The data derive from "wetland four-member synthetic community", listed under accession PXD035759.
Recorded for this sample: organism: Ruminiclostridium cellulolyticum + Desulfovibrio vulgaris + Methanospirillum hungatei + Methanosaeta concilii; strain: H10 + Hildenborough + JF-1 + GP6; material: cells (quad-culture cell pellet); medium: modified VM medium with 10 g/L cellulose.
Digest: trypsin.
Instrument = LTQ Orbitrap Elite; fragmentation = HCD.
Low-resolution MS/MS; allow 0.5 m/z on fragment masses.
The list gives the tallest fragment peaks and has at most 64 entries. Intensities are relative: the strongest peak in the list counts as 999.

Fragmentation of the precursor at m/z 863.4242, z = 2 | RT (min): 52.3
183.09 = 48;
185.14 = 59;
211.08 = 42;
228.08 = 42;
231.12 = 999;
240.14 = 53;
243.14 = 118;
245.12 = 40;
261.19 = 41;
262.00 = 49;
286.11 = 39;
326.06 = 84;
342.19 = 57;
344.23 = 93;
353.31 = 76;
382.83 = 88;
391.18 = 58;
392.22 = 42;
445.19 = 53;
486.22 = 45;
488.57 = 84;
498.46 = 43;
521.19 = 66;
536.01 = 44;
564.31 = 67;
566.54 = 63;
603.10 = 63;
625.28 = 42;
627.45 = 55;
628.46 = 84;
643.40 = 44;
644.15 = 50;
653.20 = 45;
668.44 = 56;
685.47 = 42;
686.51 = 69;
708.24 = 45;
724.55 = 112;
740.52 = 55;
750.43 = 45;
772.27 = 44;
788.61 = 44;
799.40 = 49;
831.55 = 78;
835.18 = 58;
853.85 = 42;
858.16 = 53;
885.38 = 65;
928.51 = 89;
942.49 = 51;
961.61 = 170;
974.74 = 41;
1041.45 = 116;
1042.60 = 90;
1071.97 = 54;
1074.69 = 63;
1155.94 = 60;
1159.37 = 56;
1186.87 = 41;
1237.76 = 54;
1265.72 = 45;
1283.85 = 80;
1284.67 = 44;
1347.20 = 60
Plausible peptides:
1. IESDDPVEGVLEVLPD (prob. 99%)
Modified residues: none
Elemental formula: C75H120N16O30
Theoretical neutral mass: 1724.8356 Da
Cleavages seen: 7 of 15
Measured neutral mass: 1724.834 Da
Fragment assignments: y2 at 231.12 | b2 at 243.14 | y3 at 344.23 | b4 at 445.19 | y6 at 685.47 | b8 at 885.38 | b9 at 942.49 | b10 at 1041.45 | b10 M+1 at 1042.60 | b12-H2O at 1265.72